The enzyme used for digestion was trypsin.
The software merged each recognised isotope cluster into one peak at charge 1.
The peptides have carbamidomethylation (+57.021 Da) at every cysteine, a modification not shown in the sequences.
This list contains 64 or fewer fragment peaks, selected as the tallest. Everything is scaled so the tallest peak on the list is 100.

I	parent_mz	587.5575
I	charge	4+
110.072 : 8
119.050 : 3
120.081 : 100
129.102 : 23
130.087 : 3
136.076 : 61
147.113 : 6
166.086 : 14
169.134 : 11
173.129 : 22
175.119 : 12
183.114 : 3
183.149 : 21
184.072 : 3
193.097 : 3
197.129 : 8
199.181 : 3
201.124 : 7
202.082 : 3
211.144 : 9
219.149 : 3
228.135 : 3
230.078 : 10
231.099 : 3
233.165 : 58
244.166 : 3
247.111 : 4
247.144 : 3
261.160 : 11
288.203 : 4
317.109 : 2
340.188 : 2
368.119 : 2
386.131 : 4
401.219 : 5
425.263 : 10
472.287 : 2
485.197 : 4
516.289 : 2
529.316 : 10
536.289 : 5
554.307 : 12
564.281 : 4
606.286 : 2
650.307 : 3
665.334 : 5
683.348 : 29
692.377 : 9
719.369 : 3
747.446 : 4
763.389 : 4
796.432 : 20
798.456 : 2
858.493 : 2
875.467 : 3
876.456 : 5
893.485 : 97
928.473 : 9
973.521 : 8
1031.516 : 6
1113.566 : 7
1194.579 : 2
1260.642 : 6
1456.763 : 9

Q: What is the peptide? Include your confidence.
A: FINDSSVKPVFGYPLEEHLR
Match probability: 99%
Not ruled out: nothing close

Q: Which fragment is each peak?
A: 110.072 [immonium H]; 120.081 [immonium F]; 136.076 [immonium Y]; 169.134 [internal-PV-CO]; 175.119 [y1]; 183.149 [internal-PL-CO]; 197.129 [internal-PV]; 202.082 [internal-ND-CO]; 211.144 [internal-PL]; 219.149 [internal-VF-CO]; 228.135 [internal-IN]; 230.078 [internal-ND]; 233.165 [a2]; 247.144 [internal-VF]; 261.160 [b2]; 288.203 [y2]; 317.109 [internal-NDS]; 340.188 [internal-PLE]; 401.219 [internal-PVFG]; 425.263 [y3]; 536.289 [y4-H2O]; 554.307 [y4]; 564.281 [internal-PVFGY]; 606.286 [internal-PLEEH]; 665.334 [y5-H2O]; 683.348 [y5]; 719.369 [internal-PLEEHL]; 796.432 [y6]; 875.467 [y7-H2O]; 876.456 [y7-NH3]; 893.485 [y7]; 1113.566 [y9]; 1260.642 [y10]; 1456.763 [y12]

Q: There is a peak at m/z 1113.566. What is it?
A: m/z 1113.566 is identified as y9, representing the last 9 residues (GYPLEEHLR), charge 1+.

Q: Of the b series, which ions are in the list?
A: b2.

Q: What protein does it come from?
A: SFRICE_005560 (SFRICE_005560, A0A2H1VT66, Spodoptera frugiperda), residues 240 to 259 (shared; other genes: 1).